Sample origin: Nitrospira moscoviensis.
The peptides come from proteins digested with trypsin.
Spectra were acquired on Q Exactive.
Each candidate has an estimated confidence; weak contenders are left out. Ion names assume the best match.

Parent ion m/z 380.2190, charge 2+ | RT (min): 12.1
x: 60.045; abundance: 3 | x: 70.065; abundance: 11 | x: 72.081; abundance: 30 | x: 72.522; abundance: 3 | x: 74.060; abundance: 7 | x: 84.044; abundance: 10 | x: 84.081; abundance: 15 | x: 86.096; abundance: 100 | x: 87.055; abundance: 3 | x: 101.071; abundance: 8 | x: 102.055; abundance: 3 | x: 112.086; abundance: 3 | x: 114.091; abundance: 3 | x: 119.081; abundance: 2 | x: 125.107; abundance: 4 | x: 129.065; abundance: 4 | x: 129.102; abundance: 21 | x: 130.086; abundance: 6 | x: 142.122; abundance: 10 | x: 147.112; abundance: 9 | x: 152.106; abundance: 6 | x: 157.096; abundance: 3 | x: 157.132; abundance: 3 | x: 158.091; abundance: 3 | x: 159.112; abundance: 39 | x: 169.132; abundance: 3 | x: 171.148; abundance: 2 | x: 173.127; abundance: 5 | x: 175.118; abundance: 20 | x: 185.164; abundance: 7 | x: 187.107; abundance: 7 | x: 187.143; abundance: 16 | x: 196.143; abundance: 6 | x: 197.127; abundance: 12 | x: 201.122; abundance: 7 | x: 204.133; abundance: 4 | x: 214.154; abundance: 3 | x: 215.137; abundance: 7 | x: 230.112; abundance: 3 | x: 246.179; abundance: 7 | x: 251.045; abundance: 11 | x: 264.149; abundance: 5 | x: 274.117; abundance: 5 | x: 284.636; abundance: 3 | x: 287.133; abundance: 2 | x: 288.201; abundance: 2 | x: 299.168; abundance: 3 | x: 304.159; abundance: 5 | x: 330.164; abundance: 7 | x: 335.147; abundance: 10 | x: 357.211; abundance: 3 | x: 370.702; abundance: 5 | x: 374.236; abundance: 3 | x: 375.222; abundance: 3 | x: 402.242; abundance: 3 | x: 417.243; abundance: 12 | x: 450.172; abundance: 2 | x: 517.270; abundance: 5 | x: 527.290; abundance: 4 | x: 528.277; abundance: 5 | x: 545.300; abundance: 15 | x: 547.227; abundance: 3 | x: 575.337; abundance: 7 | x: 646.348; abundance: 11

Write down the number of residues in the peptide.
It has 7 residues.

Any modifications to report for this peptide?
Yep: deamidation on Q6.

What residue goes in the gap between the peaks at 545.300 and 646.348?
A residue mass of 101.048, that of threonine (T), matches the observed gap of 101.048.

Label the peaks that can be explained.
72.081: imm V | 74.060: imm T | 86.096: imm L/I | 112.086: imm R-NH3 | 158.091: y1-NH3+ | 175.118: y1+ | 187.143: a2+ | 197.127: b2-H2O+ | 215.137: b2+ | 287.133: y2-NH3+ | 304.159: y2+ | 357.211: b4+ | 528.277: y5-NH3+ | 545.300: y5+ | 646.348: y6+

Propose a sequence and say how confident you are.
ITAAVQ(+0.98)R
Assignment confidence: 99%

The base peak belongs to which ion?
m/z: 86.096 | Ion: imm L/I | Description: the immonium ion of leucine or isoleucine

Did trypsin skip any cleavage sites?
Missed sites: 0.

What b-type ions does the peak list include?
b2 and b4.

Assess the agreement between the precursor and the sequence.
Since the calculated m/z is 380.2216, the error works out to -6.8 ppm.